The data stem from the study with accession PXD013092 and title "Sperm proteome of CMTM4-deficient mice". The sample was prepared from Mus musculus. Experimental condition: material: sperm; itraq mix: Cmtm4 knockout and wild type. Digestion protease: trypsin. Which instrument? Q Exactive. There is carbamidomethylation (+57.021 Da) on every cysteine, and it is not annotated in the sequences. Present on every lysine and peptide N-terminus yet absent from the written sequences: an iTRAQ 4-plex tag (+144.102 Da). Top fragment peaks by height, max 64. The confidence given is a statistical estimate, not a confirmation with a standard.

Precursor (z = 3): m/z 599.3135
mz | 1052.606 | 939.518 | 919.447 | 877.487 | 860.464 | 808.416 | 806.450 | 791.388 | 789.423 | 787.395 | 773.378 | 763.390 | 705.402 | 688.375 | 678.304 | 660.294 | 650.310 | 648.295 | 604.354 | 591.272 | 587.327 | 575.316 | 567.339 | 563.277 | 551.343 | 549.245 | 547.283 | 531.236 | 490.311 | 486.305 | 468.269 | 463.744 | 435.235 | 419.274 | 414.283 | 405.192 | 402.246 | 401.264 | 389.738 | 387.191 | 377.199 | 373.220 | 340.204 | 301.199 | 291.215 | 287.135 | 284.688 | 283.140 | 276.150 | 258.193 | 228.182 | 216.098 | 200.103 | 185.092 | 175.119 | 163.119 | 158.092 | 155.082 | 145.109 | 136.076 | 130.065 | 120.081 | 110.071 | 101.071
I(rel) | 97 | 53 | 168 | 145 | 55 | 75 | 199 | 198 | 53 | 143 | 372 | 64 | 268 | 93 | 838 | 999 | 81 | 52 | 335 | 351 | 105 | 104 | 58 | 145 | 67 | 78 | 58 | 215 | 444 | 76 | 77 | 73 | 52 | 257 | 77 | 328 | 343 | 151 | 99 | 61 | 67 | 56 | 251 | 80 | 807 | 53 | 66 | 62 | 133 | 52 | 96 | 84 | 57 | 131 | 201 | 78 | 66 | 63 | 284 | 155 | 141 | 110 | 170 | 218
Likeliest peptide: MEWSIQATTNAQK
Confidence in the match: 99%
Chemical formula: C72[13C]6H126N20[15N]2O24S; Monoisotopic mass: 1794.9178 Da; Intensity explained: 70%; Species: Mus musculus; Order not shown by the fragments: none
Explained peaks: 291.22 y1; 419.27 y2; 490.31 y3; 604.35 y4; 705.40 y5; 806.45 y6; 877.49 y7; 276.15 b1; 405.19 b2; 591.27 b3; 678.30 b4; 791.39 b5; 919.45 b6; 401.26 y2-H2O; 402.25 y2-NH3; 587.33 y4-NH3; 688.38 y5-NH3; 789.42 y6-NH3; 860.46 y7-NH3; 660.29 b4-H2O; 773.38 b5-H2O; 377.20 a2; 563.28 a3; 650.31 a4; 763.39 a5; 200.10 int. QA; 216.10 int. TN; 287.14 int. TNA; 101.07 imm(Q); 145.11 cleaved tag